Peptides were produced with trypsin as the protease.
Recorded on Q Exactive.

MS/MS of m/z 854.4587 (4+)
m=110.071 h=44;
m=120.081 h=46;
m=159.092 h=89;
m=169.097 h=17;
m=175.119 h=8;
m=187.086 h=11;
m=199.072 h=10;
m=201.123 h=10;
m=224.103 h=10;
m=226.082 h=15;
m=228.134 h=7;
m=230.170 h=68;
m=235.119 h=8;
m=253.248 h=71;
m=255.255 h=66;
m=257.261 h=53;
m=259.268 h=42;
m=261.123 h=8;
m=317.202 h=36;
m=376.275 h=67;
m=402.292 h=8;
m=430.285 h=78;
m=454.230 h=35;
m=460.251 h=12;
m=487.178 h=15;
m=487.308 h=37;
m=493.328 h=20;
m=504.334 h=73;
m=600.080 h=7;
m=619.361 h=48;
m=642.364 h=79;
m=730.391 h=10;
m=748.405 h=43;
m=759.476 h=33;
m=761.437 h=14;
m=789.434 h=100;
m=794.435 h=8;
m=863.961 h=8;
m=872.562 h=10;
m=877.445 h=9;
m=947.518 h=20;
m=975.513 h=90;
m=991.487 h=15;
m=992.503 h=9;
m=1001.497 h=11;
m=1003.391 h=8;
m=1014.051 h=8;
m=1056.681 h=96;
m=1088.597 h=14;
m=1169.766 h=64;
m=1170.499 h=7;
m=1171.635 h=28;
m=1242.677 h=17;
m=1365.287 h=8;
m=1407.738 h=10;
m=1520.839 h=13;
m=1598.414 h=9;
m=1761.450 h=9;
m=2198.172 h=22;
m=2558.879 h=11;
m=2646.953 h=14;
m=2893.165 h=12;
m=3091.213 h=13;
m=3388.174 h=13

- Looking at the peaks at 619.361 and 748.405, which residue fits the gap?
  Measured gap 129.044 versus residue mass 129.043: a match to glutamate (E).

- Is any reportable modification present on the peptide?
  Yes, namely a TMT 6/10/11-plex tag on the N-terminus and a TMT 6/10/11-plex tag on K26.

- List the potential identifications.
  {"(tmt)-SIPDFWLTAFLSHPALGDLLNEEDQK(tmt)": "confident"}

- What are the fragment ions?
  110.071 = imm. H; 120.081 = imm. F; 159.092 = imm. W; 169.097 = int. PA; 201.123 = int. LS; 228.134 = int. LN; 230.170 = cleaved tag; 235.119 = int. HP; 317.202 = b1; 376.275 = y1; 402.292 = a2; 430.285 = b2; 454.230 = int. PALGD; 487.308 = y2-NH3; 504.334 = y2; 619.361 = y3; 642.364 = b4; 730.391 = y4-H2O; 748.405 = y4; 761.437 = a5; 789.434 = b5; 863.961 = b13-H2O²⁺; 877.445 = y5; 947.518 = a6; 975.513 = b6; 991.487 = y6; 1088.597 = b7; 1171.635 = b8-H2O; 1242.677 = b9-H2O; 1407.738 = b10; 1520.839 = b11

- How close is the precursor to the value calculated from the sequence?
  By calculation the m/z is 854.4551, which means an error of +4.2 ppm.